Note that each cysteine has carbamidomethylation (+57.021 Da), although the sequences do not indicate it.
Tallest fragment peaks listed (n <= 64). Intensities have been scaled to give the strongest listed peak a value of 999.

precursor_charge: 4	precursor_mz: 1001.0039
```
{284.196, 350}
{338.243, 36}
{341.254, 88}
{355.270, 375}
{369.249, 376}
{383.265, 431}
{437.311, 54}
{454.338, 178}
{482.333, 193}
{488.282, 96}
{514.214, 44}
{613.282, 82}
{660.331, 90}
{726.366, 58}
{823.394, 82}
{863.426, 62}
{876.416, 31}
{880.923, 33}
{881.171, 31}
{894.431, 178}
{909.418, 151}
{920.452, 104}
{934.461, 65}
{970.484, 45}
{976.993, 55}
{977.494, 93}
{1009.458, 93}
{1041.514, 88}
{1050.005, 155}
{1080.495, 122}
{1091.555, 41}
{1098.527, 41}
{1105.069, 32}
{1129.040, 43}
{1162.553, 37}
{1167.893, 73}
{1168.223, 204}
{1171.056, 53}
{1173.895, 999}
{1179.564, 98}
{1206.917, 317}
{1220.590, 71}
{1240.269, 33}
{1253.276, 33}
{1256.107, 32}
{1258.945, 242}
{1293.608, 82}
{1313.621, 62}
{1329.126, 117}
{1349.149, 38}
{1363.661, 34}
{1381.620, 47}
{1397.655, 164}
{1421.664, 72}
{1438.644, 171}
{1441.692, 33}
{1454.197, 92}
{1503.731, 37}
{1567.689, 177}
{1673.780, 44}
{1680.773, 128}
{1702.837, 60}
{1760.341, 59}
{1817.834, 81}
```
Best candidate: LIGVVPESEAVLHASNQGTPAIHLEGSDVADAYGDVVDR
How sure: near certain
Formula: C173H274N48O61 | Calculated mass: 3999.9814 Da | Mass error: +1.3 ppm | Explained intensity: 77% | Protein match: Septum site-determining protein MinD (minD, Q0KFI4) | Residues: 207-245 | Organism: Cupriavidus necator | Residues whose order the peaks leave open: P6-E7, S8-A10, S15-Q17, G18-T19, P20-I22, S27-D28, G34-D35, V36-R39
Fragment matches: 488.282 y4; 660.331 y6 +GD; 823.394 y7 +Y; 894.431 y8 +A; 1009.458 y9 +D; 1080.495 y10 +A; 1179.564 y11 +V; 1381.620 y13 +SD; 1438.644 y14 +G; 1567.689 y15 +E; 1680.773 y16 +L; 1817.834 y17 +H; 909.418 y17^2; 1050.005 y20^2 +PAI; 1129.040 y22^2 +GT; 1293.608 y25^2 +SNQ; 1329.126 y26^2 +A; 1397.655 y27^2 +H; 1454.197 y28^2 +L; 1503.731 y29^2 +V; 1098.527 y32^3 +SEA; 1760.341 y34^2 +PE; 1173.895 y34^3; 1206.917 y35^3 +V; 1258.945 y37^3 +GV; 284.196 b3 +LIG; 383.265 b4 +V; 482.333 b5 +V; 876.416 y8-H2O; 355.270 a4; 454.338 a5; 369.249 internal IGVV; 514.214 internal PESEA; 613.282 internal PESEAV

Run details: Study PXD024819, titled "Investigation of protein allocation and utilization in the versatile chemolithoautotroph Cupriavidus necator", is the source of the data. Organism: Cupriavidus necator H16. The sample: strain: H16 (DSM 428); genome: GCA_000009285.2; material: whole cells; setting: chemostat steady state; medium: minimal medium, ammonium limitation (fructose carbon source); dilution rate: 0.25 per hour. The sample was digested using trypsin. Fragmentation was carried out by HCD, with Q Exactive HF as the instrument.